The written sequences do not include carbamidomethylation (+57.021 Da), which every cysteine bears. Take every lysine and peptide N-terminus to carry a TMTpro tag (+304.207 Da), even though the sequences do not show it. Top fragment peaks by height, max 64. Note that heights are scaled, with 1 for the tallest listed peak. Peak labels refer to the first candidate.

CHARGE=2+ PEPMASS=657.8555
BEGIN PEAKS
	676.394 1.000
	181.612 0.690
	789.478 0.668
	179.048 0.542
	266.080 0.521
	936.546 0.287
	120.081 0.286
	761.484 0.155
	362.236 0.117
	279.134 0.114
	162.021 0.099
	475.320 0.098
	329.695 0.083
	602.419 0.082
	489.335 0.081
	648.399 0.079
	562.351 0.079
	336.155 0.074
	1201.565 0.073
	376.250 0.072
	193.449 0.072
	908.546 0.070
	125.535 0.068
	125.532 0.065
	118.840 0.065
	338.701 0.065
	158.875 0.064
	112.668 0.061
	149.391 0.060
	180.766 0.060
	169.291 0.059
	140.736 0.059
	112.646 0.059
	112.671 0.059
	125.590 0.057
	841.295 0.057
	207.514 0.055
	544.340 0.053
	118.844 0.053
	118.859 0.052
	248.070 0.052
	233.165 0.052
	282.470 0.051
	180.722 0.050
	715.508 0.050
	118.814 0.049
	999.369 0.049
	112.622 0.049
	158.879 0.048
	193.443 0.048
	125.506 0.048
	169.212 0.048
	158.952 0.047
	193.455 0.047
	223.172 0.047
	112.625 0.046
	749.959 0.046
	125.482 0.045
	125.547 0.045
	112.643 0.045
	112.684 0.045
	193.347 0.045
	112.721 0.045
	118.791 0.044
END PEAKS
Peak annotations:
179.048 → y1 +C
266.080 → y2 +S
362.236 → b1 +G
475.320 → b2 +L
562.351 → b3 +S
676.394 → b4 +N
789.478 → b5 +L
936.546 → b6 +F
248.070 → y2-H2O
544.340 → b3-H2O
648.399 → a4
761.484 → a5
908.546 → a6
120.081 → immonium F
Interpretation: GLSNLFLSC
Confidence: 99%
Precursor mass error: -0.7 ppm
Matched intensity: 53%
Backbone bonds with an ion: 8 of 8
Protein: Protein phosphatase methylesterase 1 (PPME1, Q9Y570)
Measured neutral mass: 1313.696 Da

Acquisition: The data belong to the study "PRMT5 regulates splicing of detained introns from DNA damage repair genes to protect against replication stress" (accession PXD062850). Source organism: Homo sapiens. Sample details: material: Merkel cell carcinoma cells. Digestion was done with trypsin. Instrument: Orbitrap Eclipse (fragmentation by HCD).